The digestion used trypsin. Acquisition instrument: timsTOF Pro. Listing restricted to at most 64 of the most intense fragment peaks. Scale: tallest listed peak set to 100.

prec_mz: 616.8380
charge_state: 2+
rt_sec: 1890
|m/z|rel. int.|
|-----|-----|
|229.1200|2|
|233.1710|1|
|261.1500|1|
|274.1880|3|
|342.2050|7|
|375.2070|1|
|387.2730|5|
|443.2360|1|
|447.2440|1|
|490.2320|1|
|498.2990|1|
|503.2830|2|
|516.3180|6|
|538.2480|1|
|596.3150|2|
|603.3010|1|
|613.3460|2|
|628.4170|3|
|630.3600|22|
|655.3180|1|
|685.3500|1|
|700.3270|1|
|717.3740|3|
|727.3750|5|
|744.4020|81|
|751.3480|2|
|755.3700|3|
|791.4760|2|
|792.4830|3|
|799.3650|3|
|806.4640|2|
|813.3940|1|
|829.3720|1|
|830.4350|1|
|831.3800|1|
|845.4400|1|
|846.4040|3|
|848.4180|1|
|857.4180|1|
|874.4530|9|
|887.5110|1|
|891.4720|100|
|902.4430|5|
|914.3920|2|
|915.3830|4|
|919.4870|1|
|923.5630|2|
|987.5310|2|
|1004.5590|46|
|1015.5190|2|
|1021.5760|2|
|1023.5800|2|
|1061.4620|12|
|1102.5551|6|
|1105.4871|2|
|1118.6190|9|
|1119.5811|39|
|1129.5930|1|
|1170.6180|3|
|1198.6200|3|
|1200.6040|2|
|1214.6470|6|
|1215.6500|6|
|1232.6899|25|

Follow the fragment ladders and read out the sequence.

Precursor m/z = 616.8380, charge = 2+, neutral mass = 1231.661 Da.

Start at 19.018 (water plus a proton) and follow the y series from the C-terminus:
y2 274.1880: +255.1702 = a gap, perhaps R + V
y3 387.2730: +113.0850 = L/I
y4 516.3180: +129.0450 = E
y5 630.3600: +114.0420 = N
y6 744.4020: +114.0420 = N
y7 891.4720: +147.0700 = F
y8 1004.5590: +113.0870 = L/I
y9 1119.5811: +115.0221 = D
Between the last y ion and the whole peptide (MH+): 113.09 = L/I

The b series is read from the N-terminus and starts from a proton (1.007):
b2 229.1200: +228.1127 = a gap, perhaps D + L/I, or E + V, or M + P
b3 342.2050: +113.0850 = L/I
b 846.4040: +504.1990 = a gap of unknown composition
Going from the last b ion to the whole peptide (MH+ minus water): 368.25 = a gap of unknown composition

Combined: LDLFNNEL<gap 255.1702>. These steps give only the mass of each gap. I and L are not distinguished.

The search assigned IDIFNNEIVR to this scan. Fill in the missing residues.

VR weighs 255.170, for the gap of 255.1702.
The peptide's calculated mass is 1231.656 Da.

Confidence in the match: 0.99
Annotation: b2+ (229.1200), y2+ (274.1880), b3+ (342.2050), int IFN (375.2070), y3+ (387.2730), int DIFN (490.2320), y4-H2O+ (498.2990), y4+ (516.3180), y5+ (630.3600), b6-NH3+ (700.3270), y6-NH3+ (727.3750), y6+ (744.4020), b7-NH3+ (829.3720), b7+ (846.4040), y7-NH3+ (874.4530), y7+ (891.4720), y8-NH3+ (987.5310), y8+ (1004.5590), y9-NH3+ (1102.5551), y9+ (1119.5811)